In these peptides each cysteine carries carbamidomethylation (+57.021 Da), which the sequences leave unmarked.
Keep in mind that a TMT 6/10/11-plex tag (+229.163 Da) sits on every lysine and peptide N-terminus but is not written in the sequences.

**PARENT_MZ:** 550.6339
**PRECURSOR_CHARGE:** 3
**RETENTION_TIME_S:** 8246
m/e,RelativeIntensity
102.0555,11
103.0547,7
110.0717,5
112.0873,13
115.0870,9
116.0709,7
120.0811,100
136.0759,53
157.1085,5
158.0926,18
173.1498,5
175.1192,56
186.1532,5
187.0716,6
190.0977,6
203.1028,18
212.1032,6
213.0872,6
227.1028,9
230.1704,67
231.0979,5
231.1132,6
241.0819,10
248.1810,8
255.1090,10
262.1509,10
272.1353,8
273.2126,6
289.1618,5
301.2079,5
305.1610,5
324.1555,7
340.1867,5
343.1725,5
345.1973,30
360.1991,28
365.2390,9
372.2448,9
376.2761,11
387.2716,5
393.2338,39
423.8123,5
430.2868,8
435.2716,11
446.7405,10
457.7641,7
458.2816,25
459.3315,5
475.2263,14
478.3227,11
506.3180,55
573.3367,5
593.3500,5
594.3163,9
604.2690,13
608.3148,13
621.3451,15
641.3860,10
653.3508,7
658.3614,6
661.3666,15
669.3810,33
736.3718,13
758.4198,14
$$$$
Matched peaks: 120.08 -> imm. F, 230.17 -> whole tag, 175.12 -> y_1, 136.08 -> imm. Y, 345.20 -> b_1, 458.28 -> b_2, 158.09 -> y_1-NH3, 661.37 -> y_5, 621.35 -> b_3, 758.42 -> y_6, 608.31 -> b_8 2+, 112.09 -> imm. R-NH3, 736.37 -> b_4, 435.27 -> y_3, 102.06 -> imm. E, 446.74 -> b_5 2+, 227.10 -> int(PE), 272.14 -> int(DR), 430.29 -> a_2, 653.35 -> y_10 2+, 457.76 -> y_7 2+, 324.16 -> int(PPE), 593.35 -> a_3, 157.11 -> y_1-H2O, 340.19 -> int(PEL), 305.16 -> y_2-NH3
Rank 1: DLYDRPPELFR
Assignment confidence: very high
Calculated monoisotopic mass: 1648.8776 Da
Precursor error: +1.4 ppm
Bonds covered: 8 of 10
Observed mass: 1648.880 Da
Order not shown by the fragments: P7-E8, L9-F10

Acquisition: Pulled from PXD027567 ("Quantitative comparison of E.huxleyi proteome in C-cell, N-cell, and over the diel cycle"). organism=Emiliania huxleyi. Digestion enzyme: trypsin. How were the spectra acquired? On Q Exactive HF, using HCD.